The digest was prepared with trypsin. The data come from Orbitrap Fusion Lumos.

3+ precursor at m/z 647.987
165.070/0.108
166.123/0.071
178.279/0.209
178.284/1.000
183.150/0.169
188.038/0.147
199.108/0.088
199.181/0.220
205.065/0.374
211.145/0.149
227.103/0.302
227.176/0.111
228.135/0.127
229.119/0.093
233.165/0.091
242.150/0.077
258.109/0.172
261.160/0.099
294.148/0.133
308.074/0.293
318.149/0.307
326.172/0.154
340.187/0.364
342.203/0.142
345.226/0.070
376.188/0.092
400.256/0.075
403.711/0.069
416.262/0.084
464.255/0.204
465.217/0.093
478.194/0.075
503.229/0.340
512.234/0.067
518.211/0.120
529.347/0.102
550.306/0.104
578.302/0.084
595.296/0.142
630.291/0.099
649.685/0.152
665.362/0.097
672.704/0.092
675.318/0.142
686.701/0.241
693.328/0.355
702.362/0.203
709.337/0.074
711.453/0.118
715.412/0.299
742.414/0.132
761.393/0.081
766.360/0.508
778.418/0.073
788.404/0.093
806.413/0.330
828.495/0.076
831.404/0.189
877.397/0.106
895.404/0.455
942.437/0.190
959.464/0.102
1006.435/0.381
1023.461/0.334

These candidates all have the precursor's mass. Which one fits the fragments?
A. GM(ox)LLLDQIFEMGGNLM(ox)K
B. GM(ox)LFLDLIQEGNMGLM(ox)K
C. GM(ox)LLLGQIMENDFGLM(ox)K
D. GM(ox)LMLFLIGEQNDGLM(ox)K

Candidate B. Matching b and y ions: 6 for A, 14 for B, 4 for C and 6 for D.

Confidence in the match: firm
Marked peaks: 205.07 (b2), 294.15 (y2), 318.15 (b3), 342.20 (int LDL), 376.19 (int FLD), 400.26 (y4-CH4SO), 464.26 (y4), 465.22 (b4), 503.23 (y9-H2O++), 512.23 (y9++), 550.31 (a5), 578.30 (b5), 595.30 (y5), 675.32 (b6-H2O), 693.33 (b6), 702.36 (y7-CH4SO), 709.34 (y6), 742.41 (b7-CH4SO), 766.36 (y7), 778.42 (a7), 788.40 (b7-H2O), 806.41 (b7), 831.40 (y8-CH4SO), 877.40 (y8-H2O), 895.40 (y8), 959.46 (y9-CH4SO), 1006.44 (y9-NH3), 1023.46 (y9)